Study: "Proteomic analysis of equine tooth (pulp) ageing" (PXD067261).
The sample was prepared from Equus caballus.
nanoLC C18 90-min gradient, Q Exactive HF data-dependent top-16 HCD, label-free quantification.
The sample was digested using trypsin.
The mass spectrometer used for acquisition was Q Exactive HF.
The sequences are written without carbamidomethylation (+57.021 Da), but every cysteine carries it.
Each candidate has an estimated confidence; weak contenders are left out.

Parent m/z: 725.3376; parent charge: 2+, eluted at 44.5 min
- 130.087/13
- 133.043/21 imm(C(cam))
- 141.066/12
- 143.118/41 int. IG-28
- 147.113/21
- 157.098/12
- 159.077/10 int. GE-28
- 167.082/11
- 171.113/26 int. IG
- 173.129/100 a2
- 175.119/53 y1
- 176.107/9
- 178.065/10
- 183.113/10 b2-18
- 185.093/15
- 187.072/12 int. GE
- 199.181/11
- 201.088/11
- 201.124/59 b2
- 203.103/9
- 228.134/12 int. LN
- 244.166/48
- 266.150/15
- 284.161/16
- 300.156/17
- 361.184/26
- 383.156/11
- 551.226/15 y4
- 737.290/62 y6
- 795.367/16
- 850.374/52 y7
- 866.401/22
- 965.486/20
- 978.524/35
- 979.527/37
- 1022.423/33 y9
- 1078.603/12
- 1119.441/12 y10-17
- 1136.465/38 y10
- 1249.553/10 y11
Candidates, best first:
1) SLLNGDIGECTDR | confident
PTMs: only the fixed ones; Elemental formula: C57H96N18O24S; Calculated mass: 1448.6566 Da; Explained intensity: 58%; Backbone bonds with an ion: 7 of 12; Protein's organism: Equus caballus; Precursor neutral mass: 1448.661 Da; Order taken from the database: S1-L2, G5-D6, G8-E9, C10-D12
Another precursor seems to contribute: TTPSVVAFTADGER (2+, m/z 725.87): b2 at 203.10, b3 at 300.16, y3 at 361.18, y7 at 795.37, y8 at 866.40